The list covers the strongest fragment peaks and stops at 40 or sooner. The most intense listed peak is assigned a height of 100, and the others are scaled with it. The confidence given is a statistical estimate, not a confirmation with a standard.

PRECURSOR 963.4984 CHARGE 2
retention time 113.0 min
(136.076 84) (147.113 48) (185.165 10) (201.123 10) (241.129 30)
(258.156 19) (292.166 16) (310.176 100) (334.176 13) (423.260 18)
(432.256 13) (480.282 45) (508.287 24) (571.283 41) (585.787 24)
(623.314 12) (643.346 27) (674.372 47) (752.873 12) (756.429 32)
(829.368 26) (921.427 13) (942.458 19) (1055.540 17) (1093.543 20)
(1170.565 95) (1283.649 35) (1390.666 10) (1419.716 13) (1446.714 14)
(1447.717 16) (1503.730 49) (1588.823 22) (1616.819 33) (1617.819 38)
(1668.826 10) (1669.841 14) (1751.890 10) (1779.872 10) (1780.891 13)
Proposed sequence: TRPTDEELLDLYGLYK (prob. 99%)
Theoretical neutral mass: 1924.9782 Da
Explained intensity: 82%
Backbone bonds with an ion: 11 of 15
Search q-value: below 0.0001
Organism: Dicentrarchus labrax
Precursor neutral mass: 1924.982 Da
Residues the ladder does not order: T1-R2, P3-D5
Identified fragments:
* 136.076 = imm(Y)
* 147.113 = y1
* 241.129 = b2-NH3
* 258.156 = b2
* 292.166 = y2-H2O
* 310.176 = y2
* 334.176 = int. LYG
* 423.260 = y3
* 480.282 = y4
* 571.283 = b5
* 585.787 = b10^2
* 643.346 = y5
* 756.429 = y6
* 829.368 = b7
* 942.458 = b8
* 1055.540 = b9
* 1170.565 = b10
* 1283.649 = b11
* 1446.714 = b12
* 1447.717 = b12 13C
* 1503.730 = b13
* 1588.823 = a14
* 1616.819 = b14
* 1617.819 = b14 13C
* 1668.826 = y14
* 1669.841 = y14 13C
* 1751.890 = a15
* 1779.872 = b15

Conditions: In terms of species, the sample is from Dicentrarchus labrax. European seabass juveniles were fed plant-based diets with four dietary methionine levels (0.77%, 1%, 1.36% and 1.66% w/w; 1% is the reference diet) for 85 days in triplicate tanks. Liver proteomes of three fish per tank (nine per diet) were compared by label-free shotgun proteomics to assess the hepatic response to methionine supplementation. Sample details: material: liver; time: 85 days of feeding. The peptides result from digestion with trypsin. The instrument in this experiment was Q Exactive.